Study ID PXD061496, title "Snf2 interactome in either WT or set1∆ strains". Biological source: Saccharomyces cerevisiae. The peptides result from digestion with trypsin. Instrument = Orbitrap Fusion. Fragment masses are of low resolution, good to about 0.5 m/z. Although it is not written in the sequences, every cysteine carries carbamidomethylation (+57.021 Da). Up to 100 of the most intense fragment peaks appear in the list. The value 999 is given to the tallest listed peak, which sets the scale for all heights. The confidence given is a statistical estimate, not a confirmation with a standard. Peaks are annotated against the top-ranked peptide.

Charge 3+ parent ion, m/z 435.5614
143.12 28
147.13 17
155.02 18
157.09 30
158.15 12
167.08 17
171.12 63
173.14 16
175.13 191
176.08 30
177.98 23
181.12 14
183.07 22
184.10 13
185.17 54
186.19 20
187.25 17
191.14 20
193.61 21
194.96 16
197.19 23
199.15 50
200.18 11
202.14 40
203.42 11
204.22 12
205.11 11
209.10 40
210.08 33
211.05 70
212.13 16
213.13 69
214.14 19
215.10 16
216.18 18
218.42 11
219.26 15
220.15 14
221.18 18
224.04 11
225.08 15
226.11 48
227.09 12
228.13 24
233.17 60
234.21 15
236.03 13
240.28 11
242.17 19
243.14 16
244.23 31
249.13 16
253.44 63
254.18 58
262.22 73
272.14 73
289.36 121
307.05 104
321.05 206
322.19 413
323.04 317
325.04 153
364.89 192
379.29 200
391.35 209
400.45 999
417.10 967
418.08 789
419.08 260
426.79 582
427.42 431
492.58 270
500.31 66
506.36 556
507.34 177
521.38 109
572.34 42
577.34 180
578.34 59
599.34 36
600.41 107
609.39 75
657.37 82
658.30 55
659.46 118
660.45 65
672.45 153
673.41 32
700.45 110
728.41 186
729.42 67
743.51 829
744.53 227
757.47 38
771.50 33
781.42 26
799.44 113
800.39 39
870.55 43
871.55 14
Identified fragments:
175.13: y1 +R
322.19: y2 +F
506.36: y4 +AL
577.34: y5 +A
289.36: y5^2
325.04: y6^2 +A
657.37: b6
728.41: b7 +A
364.89: b7^2
799.44: b8 +A
400.45: b8^2
870.55: b9 +A
492.58: b10^2 +L
157.09: y1-H2O
781.42: b8-H2O
391.35: b8-H2O^2
426.79: b9-H2O^2
507.34: y4 13C
578.34: y5 13C
729.42: b7 13C
800.39: b8 13C
871.55: b9 13C
Assignment: RNVS[Formyl]GDAAALFR (uncertain); [Formyl]-RNVSGDAAALFR (outside chance)
Too few site-determining ions to place the modification firmly.
Species: Saccharomyces cerevisiae; Measured neutral mass: 1303.662 Da